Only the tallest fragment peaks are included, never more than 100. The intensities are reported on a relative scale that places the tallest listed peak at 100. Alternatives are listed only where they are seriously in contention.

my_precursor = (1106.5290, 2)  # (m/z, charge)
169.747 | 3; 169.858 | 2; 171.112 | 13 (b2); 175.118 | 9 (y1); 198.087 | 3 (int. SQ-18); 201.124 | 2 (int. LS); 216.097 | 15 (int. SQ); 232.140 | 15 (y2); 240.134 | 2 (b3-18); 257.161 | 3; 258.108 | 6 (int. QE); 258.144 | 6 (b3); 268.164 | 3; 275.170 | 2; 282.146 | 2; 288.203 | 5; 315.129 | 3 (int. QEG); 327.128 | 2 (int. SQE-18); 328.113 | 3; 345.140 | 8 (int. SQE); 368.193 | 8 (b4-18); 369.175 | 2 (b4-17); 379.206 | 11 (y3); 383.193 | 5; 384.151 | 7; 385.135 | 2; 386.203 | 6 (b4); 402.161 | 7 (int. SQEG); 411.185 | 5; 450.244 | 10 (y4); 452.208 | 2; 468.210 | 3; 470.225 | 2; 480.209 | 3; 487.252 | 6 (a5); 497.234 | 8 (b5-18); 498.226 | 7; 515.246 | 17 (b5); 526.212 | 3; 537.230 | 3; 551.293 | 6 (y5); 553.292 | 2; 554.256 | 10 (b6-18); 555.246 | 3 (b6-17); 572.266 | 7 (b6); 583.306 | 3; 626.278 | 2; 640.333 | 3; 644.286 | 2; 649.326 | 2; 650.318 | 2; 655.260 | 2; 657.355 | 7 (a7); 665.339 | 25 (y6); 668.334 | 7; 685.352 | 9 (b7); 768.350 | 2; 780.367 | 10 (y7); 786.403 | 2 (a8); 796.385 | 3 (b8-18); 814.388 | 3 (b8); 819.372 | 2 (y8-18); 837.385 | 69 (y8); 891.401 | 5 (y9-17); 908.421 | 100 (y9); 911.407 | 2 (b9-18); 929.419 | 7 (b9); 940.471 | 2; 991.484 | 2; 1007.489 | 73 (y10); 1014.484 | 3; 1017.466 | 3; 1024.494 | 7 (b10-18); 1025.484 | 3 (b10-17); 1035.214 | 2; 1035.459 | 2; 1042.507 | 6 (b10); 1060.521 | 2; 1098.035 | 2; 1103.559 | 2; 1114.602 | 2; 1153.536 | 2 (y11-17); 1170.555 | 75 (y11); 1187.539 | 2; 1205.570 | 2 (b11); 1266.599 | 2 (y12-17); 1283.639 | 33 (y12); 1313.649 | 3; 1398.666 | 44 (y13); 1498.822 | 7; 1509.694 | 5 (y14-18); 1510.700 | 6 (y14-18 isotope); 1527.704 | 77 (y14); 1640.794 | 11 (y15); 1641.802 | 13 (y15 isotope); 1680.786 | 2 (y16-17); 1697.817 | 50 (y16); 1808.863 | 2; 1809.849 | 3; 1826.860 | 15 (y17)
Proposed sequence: GLSQEGIEDLYVAGDNTAFGR, very high, 99%
Formula: C95H146N26O35 | Calculated mass: 2211.0444 Da | Error: -0.4 ppm | Intensity explained: 87% | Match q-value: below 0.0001 | Protein: Monosaccharide ABC transporter substrate-binding protein, CUT2 family (Pden_4771, A1BBD8) | Location: 124-144 | Protein's organism: Paracoccus denitrificans

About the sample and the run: The material is from Paracoccus denitrificans SD1. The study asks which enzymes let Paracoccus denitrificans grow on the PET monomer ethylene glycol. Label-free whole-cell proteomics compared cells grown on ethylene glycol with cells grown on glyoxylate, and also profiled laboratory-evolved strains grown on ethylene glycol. Recorded for this sample: material: cells. The peptides result from digestion with trypsin. Mass spectrometer: Orbitrap Exploris 480. Fragmentation method: HCD.